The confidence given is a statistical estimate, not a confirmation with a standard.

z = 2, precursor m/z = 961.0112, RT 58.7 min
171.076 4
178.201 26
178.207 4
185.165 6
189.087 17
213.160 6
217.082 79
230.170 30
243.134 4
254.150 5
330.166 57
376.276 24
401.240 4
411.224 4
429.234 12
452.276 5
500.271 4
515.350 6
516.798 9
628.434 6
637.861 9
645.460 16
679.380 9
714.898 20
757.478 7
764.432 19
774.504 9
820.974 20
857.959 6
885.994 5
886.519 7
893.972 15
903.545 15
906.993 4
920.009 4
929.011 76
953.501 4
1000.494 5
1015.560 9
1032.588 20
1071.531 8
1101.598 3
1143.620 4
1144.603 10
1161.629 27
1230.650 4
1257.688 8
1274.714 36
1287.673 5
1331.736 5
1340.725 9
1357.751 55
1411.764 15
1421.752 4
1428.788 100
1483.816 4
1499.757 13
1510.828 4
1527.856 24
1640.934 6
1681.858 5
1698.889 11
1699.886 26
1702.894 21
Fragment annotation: a2 189.09, b2 217.08, cleaved tag 230.17, b3 330.17, y1 376.28, a4 401.24, b4-H2O 411.22, b4 429.23, b5 500.27, y2-NH3 515.35, y3-NH3 628.43, y8^2 637.86, y3 645.46, y4-NH3 757.48, y4 774.50, y5-NH3 886.52, y5 903.55, precursor-CH4SO^2 929.01, y6-NH3 1015.56, y6 1032.59, y7-H2O 1143.62, y7-NH3 1144.60, y7 1161.63, y8-NH3 1257.69, y8 1274.71, y9-CH4SO 1357.75, y9 1421.75, y10-CH4SO 1428.79, y11-CH4SO 1527.86, y12-CH4SO 1640.93
Candidate peptides: {"SELVAM(+15.99)LEEEELRK(+229.16)": 0.99}
Molecular formula: C79[13C]4H142N19[15N]O29S; Calculated mass: 1920.0077 Da; Precursor error: +0.1 ppm; Matched intensity: 69%; Backbone bonds with an ion: 11 of 13; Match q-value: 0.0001; Protein match: ADP-ribosylation factor-like protein 1 (Arl1, P61211); Location: 105-118; Species: Mus musculus; Observed mass: 1920.008 Da; Residues the ladder does not order: S1-E2, L12-R13

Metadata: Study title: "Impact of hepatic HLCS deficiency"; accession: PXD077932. Material from Mus musculus was analysed. The proteins had been digested by trypsin. Recorded with HCD fragmentation (instrument: Orbitrap Fusion Lumos).